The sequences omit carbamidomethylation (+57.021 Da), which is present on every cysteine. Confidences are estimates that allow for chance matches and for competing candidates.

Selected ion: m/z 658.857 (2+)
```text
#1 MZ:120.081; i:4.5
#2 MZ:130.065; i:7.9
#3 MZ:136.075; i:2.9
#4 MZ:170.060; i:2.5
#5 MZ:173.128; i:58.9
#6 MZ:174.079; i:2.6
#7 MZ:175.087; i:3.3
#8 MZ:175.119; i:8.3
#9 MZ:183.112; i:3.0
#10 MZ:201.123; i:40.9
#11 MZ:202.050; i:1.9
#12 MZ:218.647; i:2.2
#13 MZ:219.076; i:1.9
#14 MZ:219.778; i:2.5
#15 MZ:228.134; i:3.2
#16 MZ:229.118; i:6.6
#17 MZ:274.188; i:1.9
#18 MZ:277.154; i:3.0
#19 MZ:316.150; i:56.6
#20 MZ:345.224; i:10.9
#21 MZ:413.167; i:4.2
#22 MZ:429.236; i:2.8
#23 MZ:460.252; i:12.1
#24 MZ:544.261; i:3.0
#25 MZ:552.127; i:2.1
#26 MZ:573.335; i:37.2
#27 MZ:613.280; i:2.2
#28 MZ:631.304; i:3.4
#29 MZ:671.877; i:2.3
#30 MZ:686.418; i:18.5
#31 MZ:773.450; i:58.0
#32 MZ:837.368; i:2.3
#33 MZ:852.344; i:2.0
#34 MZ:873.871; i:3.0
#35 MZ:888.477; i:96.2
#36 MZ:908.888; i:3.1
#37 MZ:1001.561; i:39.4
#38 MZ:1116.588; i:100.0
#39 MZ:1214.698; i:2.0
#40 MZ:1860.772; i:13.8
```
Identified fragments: 175.12 is y1 +R, 274.19 is y2 +V, 345.22 is y3 +A, 460.25 is y4 +D, 573.34 is y5 +I, 686.42 is y6 +I, 773.45 is y7 +S, 888.48 is y8 +D, 1001.56 is y9 +L, 1116.59 is y10 +D, 201.12 is b2 +SL, 316.15 is b3 +D, 429.24 is b4 +L, 544.26 is b5 +D, 183.11 is b2-18, 613.28 is b6-18, 173.13 is a2, 229.12 is internal LD
Best candidate: SLDLDSIIDAVR (secure)
Source protein: Keratin, type II cytoskeletal 1b (KRT77, Q7Z794)
Protein's organism: Homo sapiens
Measured neutral mass: 1315.699 Da

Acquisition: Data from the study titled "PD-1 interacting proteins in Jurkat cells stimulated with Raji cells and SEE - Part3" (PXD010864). The sample originates from Homo sapiens. For digestion, trypsin was used. Measurements were performed with Orbitrap Fusion Lumos as the instrument. Multiply charged fragments may be listed at their singly charged m/z, since the data were charge-deconvoluted.